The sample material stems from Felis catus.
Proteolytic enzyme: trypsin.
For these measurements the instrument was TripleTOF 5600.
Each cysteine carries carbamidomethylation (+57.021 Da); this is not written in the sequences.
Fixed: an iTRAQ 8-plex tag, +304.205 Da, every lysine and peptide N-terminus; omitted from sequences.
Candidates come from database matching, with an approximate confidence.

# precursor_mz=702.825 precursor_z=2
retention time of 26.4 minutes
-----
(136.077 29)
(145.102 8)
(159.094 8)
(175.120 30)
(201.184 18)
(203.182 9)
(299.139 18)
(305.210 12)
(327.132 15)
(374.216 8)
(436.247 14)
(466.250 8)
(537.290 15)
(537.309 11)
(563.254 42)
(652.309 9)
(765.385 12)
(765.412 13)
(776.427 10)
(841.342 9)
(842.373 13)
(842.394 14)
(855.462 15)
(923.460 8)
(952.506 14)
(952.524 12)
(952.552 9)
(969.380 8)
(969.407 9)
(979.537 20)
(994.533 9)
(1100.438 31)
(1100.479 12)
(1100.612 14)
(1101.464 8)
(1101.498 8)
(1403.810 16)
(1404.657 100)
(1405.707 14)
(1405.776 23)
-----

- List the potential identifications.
  MQYDWSDR
ID confidence: good

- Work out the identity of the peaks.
  136.08,imm. Y
159.09,imm. W
175.12,y1
305.21,whole tag
436.25,b1
563.25,y4
841.34,y6
842.39,b4
969.41,y7